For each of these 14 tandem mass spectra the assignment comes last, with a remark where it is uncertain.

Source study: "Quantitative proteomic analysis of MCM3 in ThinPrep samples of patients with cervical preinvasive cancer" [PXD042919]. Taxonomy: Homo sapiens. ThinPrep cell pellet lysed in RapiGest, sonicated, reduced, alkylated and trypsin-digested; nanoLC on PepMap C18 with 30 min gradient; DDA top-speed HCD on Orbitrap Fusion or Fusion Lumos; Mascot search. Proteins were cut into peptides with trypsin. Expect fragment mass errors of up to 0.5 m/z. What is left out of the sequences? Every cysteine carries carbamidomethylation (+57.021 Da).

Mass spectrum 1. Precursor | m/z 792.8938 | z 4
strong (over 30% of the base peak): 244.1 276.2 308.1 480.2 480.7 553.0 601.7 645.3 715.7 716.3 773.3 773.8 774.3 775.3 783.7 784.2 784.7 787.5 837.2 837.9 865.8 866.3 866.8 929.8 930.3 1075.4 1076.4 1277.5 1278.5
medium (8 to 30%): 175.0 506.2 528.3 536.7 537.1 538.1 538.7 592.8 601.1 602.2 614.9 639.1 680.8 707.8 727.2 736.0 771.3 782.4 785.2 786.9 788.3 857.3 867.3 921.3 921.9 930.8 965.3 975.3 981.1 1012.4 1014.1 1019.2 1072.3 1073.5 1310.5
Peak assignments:
y1 +R	175.0
y15++	837.9
y16++ +G	866.3
y17++ +Q	929.8
y18++ +A	965.3
y28+++	981.1
y29+++ +D	1019.2
b5	528.3
b13	1310.5
Candidates, best first:
#1 LDQGNLHTSVSSAQGQDAAQSE[+14.0157]EKRGITAR, 0.35
#2 LDQGNLHTSVSSAQGQDAAQSEE[+14.0157]KRGITAR, 0.30
#3 LDQGNLHTSVSSAQGQDAAQSEEKR[+14.0157]GITAR, 0.15
#4 something unlisted, 0.20
Localization is not certain.

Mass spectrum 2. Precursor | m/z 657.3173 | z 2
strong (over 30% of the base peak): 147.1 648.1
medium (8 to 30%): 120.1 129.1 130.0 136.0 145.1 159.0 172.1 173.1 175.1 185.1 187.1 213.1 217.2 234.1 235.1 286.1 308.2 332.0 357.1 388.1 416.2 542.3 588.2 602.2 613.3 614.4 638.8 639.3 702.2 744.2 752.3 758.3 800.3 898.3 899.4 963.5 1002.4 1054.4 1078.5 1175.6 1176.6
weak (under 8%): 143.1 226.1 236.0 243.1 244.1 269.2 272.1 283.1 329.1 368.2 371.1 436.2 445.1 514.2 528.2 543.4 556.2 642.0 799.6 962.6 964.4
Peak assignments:
y1 +Q	147.1
y5	445.1
y6 +P	542.3
y7 +C	702.2
y9 +PV	898.3
b4	269.2
b5 +F	416.2
b12	1054.4
y1-H2O	129.1
y2-NH3	243.1
y4-NH3	357.1
a5	388.1
prec-H2O++	648.1
imm(F)	120.1
y6 isotope	543.4
y9 isotope	899.4
Candidates, best first:
#1 GGPGFPVCPAGGIQ, 0.99

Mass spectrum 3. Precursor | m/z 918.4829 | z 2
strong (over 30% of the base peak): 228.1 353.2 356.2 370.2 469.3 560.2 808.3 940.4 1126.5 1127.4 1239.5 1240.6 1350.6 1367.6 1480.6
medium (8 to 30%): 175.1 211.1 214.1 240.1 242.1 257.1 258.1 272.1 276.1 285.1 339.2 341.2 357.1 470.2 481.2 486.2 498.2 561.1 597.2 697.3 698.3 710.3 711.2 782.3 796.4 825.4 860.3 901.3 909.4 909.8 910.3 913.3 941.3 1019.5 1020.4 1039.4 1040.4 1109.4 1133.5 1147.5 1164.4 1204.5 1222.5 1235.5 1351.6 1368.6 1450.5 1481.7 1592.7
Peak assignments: no ion series assigned
Candidates, best first: no reliable match

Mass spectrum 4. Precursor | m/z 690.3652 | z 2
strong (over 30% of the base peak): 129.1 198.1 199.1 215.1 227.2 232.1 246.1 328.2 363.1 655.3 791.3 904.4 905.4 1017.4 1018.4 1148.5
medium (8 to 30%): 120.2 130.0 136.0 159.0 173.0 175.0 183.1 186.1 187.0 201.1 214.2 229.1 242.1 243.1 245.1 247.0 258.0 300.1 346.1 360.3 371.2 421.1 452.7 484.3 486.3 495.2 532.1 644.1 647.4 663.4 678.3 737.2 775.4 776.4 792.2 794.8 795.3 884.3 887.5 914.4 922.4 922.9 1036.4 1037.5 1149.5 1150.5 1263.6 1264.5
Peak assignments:
y2 +NV	232.1
y3 +M	363.1
b2 +LL	227.2
b4 +KE	484.3
b5 +Y	647.4
b6 +Q	775.4
b7 +E	904.4
b7++	452.7
b8 +L	1017.4
b9 +M	1148.5
y2-H2O	214.2
y2-NH3	215.1
y3-NH3	346.1
b7-NH3	887.5
a2	199.1
imm(Y)	136.0
b7 isotope	905.4
b8 isotope	1018.4
b9 isotope	1149.5
Candidates, best first:
#1 LLKEYQELMNV, 0.99

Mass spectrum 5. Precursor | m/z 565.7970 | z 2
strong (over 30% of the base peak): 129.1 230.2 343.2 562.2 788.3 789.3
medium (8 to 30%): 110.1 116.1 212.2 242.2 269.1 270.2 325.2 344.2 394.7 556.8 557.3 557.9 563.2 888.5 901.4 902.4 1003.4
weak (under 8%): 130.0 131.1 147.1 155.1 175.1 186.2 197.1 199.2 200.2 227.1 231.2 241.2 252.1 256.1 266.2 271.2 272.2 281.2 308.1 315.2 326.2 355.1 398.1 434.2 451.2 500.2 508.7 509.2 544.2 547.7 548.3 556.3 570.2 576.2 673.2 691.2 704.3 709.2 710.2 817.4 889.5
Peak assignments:
y1 +K	147.1
y5	562.2
y6 +E	691.2
y7 +P	788.3
y7++	394.7
y8 +I	901.4
y8++	451.2
b2 +TK	230.2
b3 +I	343.2
y1-H2O	129.1
y5-H2O	544.2
y6-H2O	673.2
b2-H2O	212.2
b3-H2O	325.2
a3	315.2
prec-H2O++	556.8
y5 isotope	563.2
y7 isotope	789.3
y8 isotope	902.4
Candidates, best first:
#1 TKIPEPGCTK, 0.99

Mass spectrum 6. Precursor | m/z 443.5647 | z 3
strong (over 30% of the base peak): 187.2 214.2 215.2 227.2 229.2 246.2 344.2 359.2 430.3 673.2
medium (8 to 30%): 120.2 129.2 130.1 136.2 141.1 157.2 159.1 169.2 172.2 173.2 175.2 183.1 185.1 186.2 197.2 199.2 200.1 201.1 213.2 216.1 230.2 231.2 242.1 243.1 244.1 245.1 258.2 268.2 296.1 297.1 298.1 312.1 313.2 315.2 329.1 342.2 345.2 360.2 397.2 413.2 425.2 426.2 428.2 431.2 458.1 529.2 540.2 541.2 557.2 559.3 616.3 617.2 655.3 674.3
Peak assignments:
y2 +GR[+14.0157]	246.2
y3 +L	359.2
y4 +A	430.3
y5 +E	559.3
y6 +G	616.3
y7 +G	673.2
b2 +VN	214.2
b3 +V	313.2
b4 +D	428.2
b5 +E	557.2
y3-NH3	342.2
y4-NH3	413.2
y5-H2O	541.2
b3-NH3	296.1
b5-NH3	540.2
y3 isotope	360.2
y4 isotope	431.2
y6 isotope	617.2
y7 isotope	674.3
Candidates, best first:
#1 VNVDEVGGEALGR[+14.0157], 0.85
#2 something unlisted, 0.15

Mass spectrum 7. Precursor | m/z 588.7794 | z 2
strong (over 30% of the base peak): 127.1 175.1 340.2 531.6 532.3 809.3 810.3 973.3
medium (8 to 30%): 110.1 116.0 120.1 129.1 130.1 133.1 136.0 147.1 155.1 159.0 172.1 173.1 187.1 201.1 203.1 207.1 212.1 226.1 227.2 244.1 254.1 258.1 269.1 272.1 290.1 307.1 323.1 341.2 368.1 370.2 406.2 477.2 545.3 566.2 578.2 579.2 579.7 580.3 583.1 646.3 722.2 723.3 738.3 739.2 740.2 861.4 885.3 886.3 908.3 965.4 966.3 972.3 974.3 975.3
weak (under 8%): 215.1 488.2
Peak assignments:
y1 +K	147.1
y2 +C	307.1
y3 +V	406.2
y4 +C	566.2
y6 +GV	722.2
y7 +S	809.3
y8 +V	908.3
y9 +G	965.4
y10++ +P	531.6
b3 +GGP	212.1
b4 +G	269.1
b5 +V	368.1
y1-H2O	129.1
y2-NH3	290.1
a5	340.2
prec-H2O++	579.7
y6 isotope	723.3
y7 isotope	810.3
y9 isotope	966.3
Candidates, best first:
#1 GGPGVSGVCVCK, 0.99

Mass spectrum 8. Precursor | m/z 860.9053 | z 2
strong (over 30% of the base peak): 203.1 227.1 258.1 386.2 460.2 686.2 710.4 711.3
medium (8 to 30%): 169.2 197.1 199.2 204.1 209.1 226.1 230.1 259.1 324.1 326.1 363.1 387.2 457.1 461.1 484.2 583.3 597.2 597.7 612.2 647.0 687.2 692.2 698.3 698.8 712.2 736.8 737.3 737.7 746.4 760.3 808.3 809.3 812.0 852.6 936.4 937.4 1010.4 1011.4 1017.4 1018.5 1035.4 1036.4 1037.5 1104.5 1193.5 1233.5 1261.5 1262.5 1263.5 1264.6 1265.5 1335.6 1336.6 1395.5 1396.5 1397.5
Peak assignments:
y2 +PS	203.1
y3 +C	363.1
y4 +P	460.2
y6 +PE	686.2
y9 +PKV	1010.4
y12 +PCQ	1395.5
y12++	698.3
b2 +VP	197.1
b3 +E	326.1
b5 +PC	583.3
b6 +Q	711.3
b7 +P	808.3
b8 +K	936.4
b9 +V	1035.4
b11 +PE	1261.5
b9-H2O	1017.4
a2	169.2
y4 isotope	461.1
y6 isotope	687.2
b6 isotope	712.2
b8 isotope	937.4
y9 isotope	1011.4
b11 isotope	1262.5
y12 isotope	1396.5
Candidates, best first:
#1 VPEPCQPKVPEPCPS, 0.99

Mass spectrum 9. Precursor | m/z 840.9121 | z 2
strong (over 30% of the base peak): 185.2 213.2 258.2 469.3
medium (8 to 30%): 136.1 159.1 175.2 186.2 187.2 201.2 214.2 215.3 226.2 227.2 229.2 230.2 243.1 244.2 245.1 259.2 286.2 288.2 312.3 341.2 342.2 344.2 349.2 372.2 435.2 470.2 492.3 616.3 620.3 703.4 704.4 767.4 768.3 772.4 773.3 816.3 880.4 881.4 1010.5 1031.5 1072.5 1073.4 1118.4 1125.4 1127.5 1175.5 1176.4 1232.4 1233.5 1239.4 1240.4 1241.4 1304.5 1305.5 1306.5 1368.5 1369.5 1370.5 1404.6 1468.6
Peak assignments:
y1 +R	175.2
y2 +I	288.2
y3 +F	435.2
y4 +G	492.3
y8	1010.5
y9 +D	1125.4
y10 +D	1240.4
y11 +E	1369.5
y12 +V	1468.6
b2 +VL	213.2
b3 +V	312.3
a2	185.2
y10 isotope	1241.4
y11 isotope	1370.5
Candidates, best first:
#1 VLVEDDEIM[+15.9949]Q[+0.9840]GFIR, 0.70
#2 something unlisted, 0.30

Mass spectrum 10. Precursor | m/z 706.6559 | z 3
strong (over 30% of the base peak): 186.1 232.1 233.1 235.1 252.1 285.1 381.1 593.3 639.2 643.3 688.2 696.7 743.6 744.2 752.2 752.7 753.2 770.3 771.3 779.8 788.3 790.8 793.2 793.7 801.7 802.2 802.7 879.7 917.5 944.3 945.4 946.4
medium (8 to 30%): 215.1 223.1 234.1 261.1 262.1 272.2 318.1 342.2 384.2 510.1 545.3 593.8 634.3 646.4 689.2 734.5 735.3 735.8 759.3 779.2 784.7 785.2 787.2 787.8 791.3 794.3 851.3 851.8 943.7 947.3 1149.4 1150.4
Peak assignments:
y2 +VN	232.1
b2 +NH	252.1
b3 +E	381.1
b4 +E	510.1
b5 +E	639.2
b6 +M	770.3
b11++	688.2
b12++ +Q	752.7
b13++ +V	802.2
b14++ +V	851.3
b15++ +G	879.7
b16++ +Q	944.3
y2-NH3	215.1
y3-H2O	342.2
Candidates, best first:
#1 NHEEEMKEFSNQVVGQVN, 0.99

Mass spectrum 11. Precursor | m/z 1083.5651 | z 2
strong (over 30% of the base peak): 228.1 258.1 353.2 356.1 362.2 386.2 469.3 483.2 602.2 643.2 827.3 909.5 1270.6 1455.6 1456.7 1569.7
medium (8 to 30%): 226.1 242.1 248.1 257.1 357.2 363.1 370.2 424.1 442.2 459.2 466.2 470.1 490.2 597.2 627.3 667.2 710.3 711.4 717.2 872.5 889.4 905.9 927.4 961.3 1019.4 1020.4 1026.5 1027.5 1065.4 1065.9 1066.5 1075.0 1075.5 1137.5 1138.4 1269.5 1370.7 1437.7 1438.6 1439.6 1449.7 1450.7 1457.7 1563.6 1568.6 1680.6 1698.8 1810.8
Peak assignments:
y2 +TK	248.1
y3 +N	362.2
y4 +K	490.2
y8	889.4
y9 +H	1026.5
y11 +DQ[+0.9840]	1270.6
y13 +SV	1456.7
y14 +I	1569.7
y16 +LQ	1810.8
y16++	905.9
b2 +VQ	228.1
b3 +Q	356.1
b4 +L	469.3
b5 +Q	597.2
b6 +I	710.3
b13	1449.7
b14 +N	1563.6
y8-NH3	872.5
y10-H2O	1137.5
y13-H2O	1438.6
prec-NH3++	1075.5
b3 isotope	357.2
y3 isotope	363.1
b4 isotope	470.1
y9 isotope	1027.5
y10-H2O isotope	1138.4
y13-H2O isotope	1439.6
b13 isotope	1450.7
y13 isotope	1457.7
Candidates, best first:
#1 VQQLQISVDQ[+0.9840]HGDNLKNTK, 0.80
#2 something unlisted, 0.20

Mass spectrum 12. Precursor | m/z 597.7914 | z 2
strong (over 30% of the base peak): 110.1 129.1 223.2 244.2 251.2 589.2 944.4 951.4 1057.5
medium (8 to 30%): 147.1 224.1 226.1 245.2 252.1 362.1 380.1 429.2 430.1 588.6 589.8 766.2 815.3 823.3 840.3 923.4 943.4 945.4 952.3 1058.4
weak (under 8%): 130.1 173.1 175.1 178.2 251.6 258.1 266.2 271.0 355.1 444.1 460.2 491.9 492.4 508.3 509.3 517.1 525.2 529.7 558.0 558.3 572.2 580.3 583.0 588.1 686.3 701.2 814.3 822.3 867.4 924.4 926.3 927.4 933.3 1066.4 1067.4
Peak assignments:
y1 +K	147.1
y2 +P	244.2
y4 +GQ	429.2
y5 +E	558.3
y6 +Q	686.3
y7 +Q[+0.9840]	815.3
y8 +E	944.4
y9 +L	1057.5
b2 +HL	251.2
b3 +E	380.1
b6 +Q[+0.9840]QE	766.2
b7 +G	823.3
b8 +Q	951.4
y1-H2O	129.1
y2-H2O	226.1
y3-NH3	355.1
y8-H2O	926.3
b3-H2O	362.1
b8-H2O	933.3
a2	223.2
a8	923.4
prec-H2O++	589.2
y8 isotope	945.4
b8 isotope	952.3
y9 isotope	1058.4
Candidates, best first:
#1 HLEQ[+0.9840]QEGQPK, 0.80
#2 HLEQQ[+0.9840]EGQPK, 0.20
Localization is not certain.

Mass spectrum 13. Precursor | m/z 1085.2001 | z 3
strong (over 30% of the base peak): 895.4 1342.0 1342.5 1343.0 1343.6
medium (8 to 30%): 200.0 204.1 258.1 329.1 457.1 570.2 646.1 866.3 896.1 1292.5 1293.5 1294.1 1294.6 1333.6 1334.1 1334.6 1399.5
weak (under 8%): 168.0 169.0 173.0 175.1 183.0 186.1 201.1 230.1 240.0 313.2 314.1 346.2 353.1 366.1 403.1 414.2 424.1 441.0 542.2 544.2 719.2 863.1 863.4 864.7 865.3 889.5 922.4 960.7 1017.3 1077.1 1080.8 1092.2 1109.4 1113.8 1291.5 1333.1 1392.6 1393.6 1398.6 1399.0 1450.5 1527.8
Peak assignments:
y1 +R	175.1
y3 +MP	403.1
y10	1291.5
y10++	646.1
y16++	960.7
y22++	1293.5
y23++ +P	1342.5
y23+++	895.4
y24++ +I	1398.6
b2 +AQ	200.0
b3 +E	329.1
b4 +Q	457.1
b5 +I	570.2
b12	1333.6
y23-H2O++	1333.1
b2-NH3	183.0
a13	1392.6
Candidates, best first:
#1 AQEQIPPGVYHISLVLTDSQNNRCEMPR selected as M+1, 0.85
#2 something unlisted, 0.15

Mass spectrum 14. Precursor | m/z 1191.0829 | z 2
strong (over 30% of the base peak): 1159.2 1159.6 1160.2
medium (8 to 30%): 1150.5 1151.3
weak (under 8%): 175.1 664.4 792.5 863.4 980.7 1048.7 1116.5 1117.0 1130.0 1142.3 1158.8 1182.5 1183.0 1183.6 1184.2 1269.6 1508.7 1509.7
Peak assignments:
y1 +R	175.1
b7	664.4
b8 +Q	792.5
b12	1269.6
prec-NH3++	1183.0
Candidates, best first:
#1 IVGGHEAQPHSRPYM[+15.9949]ASLQMR, 0.30
#2 IVGGHEAQPHSRPYMASLQM[+15.9949]R, 0.30
#3 something unlisted, 0.40
Localization is not certain.